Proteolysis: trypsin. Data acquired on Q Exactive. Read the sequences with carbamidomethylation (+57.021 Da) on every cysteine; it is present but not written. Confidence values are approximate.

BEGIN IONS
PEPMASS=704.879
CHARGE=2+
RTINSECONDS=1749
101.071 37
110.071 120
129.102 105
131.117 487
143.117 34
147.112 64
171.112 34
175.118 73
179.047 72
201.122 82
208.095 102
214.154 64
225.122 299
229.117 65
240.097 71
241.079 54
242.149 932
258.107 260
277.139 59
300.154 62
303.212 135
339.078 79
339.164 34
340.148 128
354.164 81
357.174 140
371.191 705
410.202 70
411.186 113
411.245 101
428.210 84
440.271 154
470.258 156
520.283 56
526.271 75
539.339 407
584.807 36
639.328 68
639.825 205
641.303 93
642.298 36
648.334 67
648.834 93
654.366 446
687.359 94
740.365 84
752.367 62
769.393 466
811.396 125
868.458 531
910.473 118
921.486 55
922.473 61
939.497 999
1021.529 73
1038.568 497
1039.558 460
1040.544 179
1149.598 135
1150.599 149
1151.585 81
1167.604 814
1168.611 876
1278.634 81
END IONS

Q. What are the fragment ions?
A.
147.112  y1
303.212  y2
440.271  y3
539.339  y4
654.366  y5
769.393  y6
868.458  y7
939.497  y8
1038.568  y9
1167.604  y10
648.334  y11++
242.149  b2
371.191  b3
470.258  b4
129.102  y1-H2O
752.367  y6-NH3
921.486  y8-H2O
922.473  y8-NH3
1021.529  y9-NH3
1149.598  y10-H2O
1278.634  y11-NH3
639.328  y11-H2O++
639.825  y11-NH3++
225.122  b2-NH3
354.164  b3-NH3
214.154  a2
143.117  internal VA-CO
171.112  internal VA
201.122  internal EV-CO
229.117  internal EV
240.097  internal QE-H2O
258.107  internal QE
300.154  internal EVA
339.164  internal QEV-H2O
357.174  internal QEV
428.210  internal QEVA
101.071  imm. Q
110.071  imm. H
648.834  y11++ 13C
1150.599  y10-H2O 13C
1168.611  y10 13C

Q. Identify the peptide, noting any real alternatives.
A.
1. IQEVAVDDVHRK (firm)

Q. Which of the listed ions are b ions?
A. b2, b3 and b4.